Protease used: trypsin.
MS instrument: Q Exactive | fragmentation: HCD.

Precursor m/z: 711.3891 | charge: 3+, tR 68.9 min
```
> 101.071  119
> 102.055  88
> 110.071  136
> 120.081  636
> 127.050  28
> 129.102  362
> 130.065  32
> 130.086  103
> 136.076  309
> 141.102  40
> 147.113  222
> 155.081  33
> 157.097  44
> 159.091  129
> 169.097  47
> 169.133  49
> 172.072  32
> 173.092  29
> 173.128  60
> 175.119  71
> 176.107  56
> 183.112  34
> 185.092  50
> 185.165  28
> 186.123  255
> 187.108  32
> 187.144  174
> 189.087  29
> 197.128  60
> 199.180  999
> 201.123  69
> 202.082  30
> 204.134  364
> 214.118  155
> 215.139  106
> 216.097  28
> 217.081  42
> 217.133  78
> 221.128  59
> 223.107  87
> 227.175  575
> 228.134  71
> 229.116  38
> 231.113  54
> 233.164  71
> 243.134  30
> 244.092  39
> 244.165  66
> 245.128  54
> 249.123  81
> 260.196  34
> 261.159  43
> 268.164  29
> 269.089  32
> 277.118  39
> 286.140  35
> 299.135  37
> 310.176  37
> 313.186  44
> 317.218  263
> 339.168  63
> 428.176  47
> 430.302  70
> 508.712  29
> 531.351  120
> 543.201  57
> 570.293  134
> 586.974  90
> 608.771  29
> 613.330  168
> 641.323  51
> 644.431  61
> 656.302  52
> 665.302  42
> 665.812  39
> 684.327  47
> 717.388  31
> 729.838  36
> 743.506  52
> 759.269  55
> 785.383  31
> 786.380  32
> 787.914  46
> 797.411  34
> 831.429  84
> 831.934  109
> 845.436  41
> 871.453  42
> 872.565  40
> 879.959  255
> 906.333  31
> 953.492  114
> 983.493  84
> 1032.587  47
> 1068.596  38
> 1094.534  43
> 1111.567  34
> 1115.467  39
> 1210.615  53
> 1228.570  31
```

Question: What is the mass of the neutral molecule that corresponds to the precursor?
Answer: Using (m/z − 1.00728) × 3, the mass is 2131.145 Da.

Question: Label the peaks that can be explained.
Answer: a2 (199.180); imm F (120.081); b2 (227.175); y2 (204.134); y1-18 (129.102); y3 (317.218); y2-18 (186.123); y16(2+) (879.959); y1 (147.113); int(IT-28) (187.144); y5 (531.351); y17(2+) (953.492); y15(2+)+i (831.934); int(IT) (215.139); y1-17 (130.086); y16(3+) (586.974); imm E (102.055); y15(2+) (831.429); int(FP-28) (217.133); int(IF-28) (233.164); y4 (430.302); int(EV-28) (201.123); y6 (644.431); int(IT-18) (197.128); int(PSNED) (543.201); int(FP) (245.128); y7 (743.506); int(PS) (185.092); int(PSNE) (428.176); y14(2+) (787.914); int(PS-28) (157.097); int(IF) (261.159); y16-17(2+) (871.453); int(DT) (217.081); int(NE) (244.092); int(EV) (229.116); int(PSN) (299.135); y2-17 (187.108); int(SN) (202.082); int(DT-28) (189.087); int(NE-28) (216.097)

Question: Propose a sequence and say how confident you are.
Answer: {"IIFPSNEDTDKEVITIIGK": "99%"}